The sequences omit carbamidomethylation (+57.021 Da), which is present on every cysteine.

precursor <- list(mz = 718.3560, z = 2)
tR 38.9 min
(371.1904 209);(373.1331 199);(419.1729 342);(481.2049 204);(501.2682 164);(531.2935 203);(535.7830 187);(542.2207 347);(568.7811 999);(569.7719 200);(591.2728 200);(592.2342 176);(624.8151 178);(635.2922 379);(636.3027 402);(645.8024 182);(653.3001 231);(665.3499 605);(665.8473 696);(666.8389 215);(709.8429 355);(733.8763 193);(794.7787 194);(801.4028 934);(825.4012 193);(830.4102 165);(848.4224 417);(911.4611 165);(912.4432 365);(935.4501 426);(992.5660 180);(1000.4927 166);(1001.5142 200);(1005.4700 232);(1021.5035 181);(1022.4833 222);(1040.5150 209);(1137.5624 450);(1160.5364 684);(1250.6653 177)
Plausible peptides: {"KFCAQPWEEIK": 0.90}
Chemical formula: C66H98N16O18S
Calculated monoisotopic mass: 1434.6966 Da
Error: +0.6 ppm
Matched intensity: 35%
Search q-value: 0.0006
Protein: Ectonucleoside triphosphate diphosphohydrolase 1 (ENTPD1, P49961)
Taxon: Homo sapiens
Measured neutral mass: 1434.697 Da
Interpreted peaks:
- b3-NH3, 419.1729
- int(PWEE), 542.2207
- b5, 635.2922
- b10-H2O(2+), 636.3027
- y10-NH3(2+), 645.8024
- precursor-NH3(2+), 709.8429
- y6, 801.4028
- y7-H2O, 911.4611
- y7-NH3, 912.4432
- y8, 1000.4927
- y9, 1160.5364

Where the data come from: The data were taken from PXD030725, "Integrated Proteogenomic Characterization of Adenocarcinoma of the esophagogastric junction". Taxon: Homo sapiens. Recorded for this sample: material: esophagogastric junction tissue. Enzymatic digestion was performed using trypsin. Recorded on autoflex.